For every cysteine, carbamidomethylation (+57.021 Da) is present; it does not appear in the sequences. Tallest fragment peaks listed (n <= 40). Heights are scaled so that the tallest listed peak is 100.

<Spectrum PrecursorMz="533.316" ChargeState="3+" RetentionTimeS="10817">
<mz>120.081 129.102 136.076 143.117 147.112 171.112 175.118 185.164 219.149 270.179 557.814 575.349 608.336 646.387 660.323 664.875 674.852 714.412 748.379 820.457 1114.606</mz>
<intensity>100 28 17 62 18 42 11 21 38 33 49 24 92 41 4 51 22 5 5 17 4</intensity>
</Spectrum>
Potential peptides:
#1 GLVLTGGGALLRDLDK 90%
Modifications: none | Share of listed intensity explained: 56% | Bond coverage: 5 of 15 | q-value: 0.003 | From protein: Cell shape-determining protein MreB (mreB, Q88PB7) | Position in protein: 315-330 | Protein's organism: Pseudomonas putida | Residues the ladder does not order: G1-L2, G6-D15
Peaks accounted for: 608.336 y12++, 143.117 a2, 664.875 y13++, 557.814 y11++, 171.112 b2, 270.179 b3, 129.102 y1-H2O, 147.112 y1, 714.412 y14++, 1114.606 y11

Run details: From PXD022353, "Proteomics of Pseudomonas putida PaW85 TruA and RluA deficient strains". This one is from Pseudomonas putida KT2440. Experimental condition: strain: PaW85 (KT2440 isogenic); material: whole cells; genotype: rluA deletion; medium: M9 glucose + casamino acids; time: mid-log phase. The protease used was trypsin. Which instrument? LTQ Orbitrap XL.